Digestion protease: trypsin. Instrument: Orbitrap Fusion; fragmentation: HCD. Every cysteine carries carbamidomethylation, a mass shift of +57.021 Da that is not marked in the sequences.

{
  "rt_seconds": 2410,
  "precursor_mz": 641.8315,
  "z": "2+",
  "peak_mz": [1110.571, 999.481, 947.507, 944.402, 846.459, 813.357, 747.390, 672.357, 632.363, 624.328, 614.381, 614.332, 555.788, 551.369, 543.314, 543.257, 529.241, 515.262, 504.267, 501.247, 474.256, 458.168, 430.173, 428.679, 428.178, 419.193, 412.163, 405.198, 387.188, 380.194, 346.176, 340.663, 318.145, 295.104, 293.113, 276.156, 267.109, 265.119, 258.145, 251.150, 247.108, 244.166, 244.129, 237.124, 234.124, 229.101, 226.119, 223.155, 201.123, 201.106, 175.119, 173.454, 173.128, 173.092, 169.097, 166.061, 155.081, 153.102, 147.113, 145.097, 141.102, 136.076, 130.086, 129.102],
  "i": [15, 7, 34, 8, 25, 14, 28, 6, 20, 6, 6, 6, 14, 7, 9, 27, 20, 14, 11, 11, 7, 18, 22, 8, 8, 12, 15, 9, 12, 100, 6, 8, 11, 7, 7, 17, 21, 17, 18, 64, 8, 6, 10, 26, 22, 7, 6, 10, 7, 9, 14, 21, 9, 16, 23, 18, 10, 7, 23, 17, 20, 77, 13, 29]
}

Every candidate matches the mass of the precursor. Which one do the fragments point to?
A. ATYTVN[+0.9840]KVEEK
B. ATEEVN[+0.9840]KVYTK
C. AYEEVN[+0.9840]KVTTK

Option: A; peptide: ATYTVN[+0.9840]KVEEK. Matching the b and y ions to the spectrum gives 12 for A, 5 for B and 1 for C.

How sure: 99%
Peak labels:
  129.102 y1-18
  130.086 y1-17
  136.076 imm(Y)
  145.097 a2
  147.113 y1
  155.081 b2-18
  173.092 b2
  258.145 y2-18
  276.156 y2
  318.145 b3-18
  387.188 y3-18
  405.198 y3
  419.193 b4-18
  474.256 y8(2+)
  504.267 y4
  555.788 y9(2+)
  632.363 y5
  747.390 y6
  846.459 y7
  947.507 y8
  1110.571 y9